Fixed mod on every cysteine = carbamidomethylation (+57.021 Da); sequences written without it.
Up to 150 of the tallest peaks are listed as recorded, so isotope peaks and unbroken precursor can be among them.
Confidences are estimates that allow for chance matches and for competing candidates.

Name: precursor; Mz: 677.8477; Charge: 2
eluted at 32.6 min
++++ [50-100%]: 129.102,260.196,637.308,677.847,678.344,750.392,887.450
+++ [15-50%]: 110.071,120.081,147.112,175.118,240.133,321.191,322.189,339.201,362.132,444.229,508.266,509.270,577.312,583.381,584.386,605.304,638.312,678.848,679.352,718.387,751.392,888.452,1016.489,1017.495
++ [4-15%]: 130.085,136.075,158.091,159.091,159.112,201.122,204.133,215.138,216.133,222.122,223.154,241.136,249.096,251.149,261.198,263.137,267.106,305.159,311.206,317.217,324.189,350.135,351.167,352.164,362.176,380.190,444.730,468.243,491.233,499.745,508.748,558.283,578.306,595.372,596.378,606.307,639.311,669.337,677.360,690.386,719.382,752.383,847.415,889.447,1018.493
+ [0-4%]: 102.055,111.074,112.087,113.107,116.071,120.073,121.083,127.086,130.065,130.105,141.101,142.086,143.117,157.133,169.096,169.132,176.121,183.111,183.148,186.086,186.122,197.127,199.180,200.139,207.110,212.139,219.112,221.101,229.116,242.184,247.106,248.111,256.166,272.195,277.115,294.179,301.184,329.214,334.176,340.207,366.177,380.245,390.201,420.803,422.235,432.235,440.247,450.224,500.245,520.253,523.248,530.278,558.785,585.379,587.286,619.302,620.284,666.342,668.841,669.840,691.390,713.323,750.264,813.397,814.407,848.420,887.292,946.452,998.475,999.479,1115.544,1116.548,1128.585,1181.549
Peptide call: [-17.0265]-QKVEHIEWFR (confident)
Formula: C64H91N17O16; Intensity explained: 67%; Protein's organism: Homo sapiens; Observed mass: 1353.681 Da; Order taken from the database: Q1-K2
Explained peaks: 102.055 is Imm-E, 110.071 is Imm-H, 111.074 is Imm-H iso1, 112.087 is Imm-R-NH3, 120.081 is Imm-F, 121.083 is Imm-F iso1, 158.091 is y1-NH3, 159.091 is Imm-W, 175.118 is y1, 176.121 is y1 iso1, 201.122 is int. VE-CO, 212.139 is a2, 222.122 is b2-H2O, 223.154 is int. HI-CO, 229.116 is int. VE, 240.133 is b2, 241.136 is b2 iso1, 249.096 is int. EH-H2O, 251.149 is int. HI, 267.106 is int. EH, 305.159 is y2-NH3, 311.206 is a3, 321.191 is b3-H2O, 322.189 is y2, 339.201 is b3, 340.207 is b3 iso1, 366.177 is int. VEH, 380.190 is int. EHI, 440.247 is a4, 444.229 is y6^2, 444.730 is y6^2 iso1, 468.243 is b4, 499.745 is y7-H2O^2, 500.245 is y7-H2O^2 iso1, 508.266 is y3, 508.748 is y7^2, 509.270 is y3 iso1, 558.283 is y8^2, 558.785 is y8^2 iso1, 577.312 is a5, 587.286 is b5-H2O, 605.304 is b5, 606.307 is b5 iso1, 619.302 is y4-H2O, 620.284 is y4-NH3, 637.308 is y4, 638.312 is y4 iso1, 639.311 is y4 iso2, 668.841 is prec-H2O^2, 669.337 is prec-NH3^2, 669.840 is prec-NH3^2 iso1, 677.847 is prec^2, 678.344 is prec^2 iso1, 678.848 is prec^2 iso2, 679.352 is prec^2 iso3, 690.386 is a6, 691.390 is a6 iso1, 718.387 is b6, 750.392 is y5, 751.392 is y5 iso1, 887.450 is y6, 888.452 is y6 iso1, 998.475 is y7-H2O, 999.479 is y7-H2O iso1, 1016.489 is y7, 1017.495 is y7 iso1, 1018.493 is y7 iso2

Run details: Sample: Homo sapiens. Fragmented by HCD.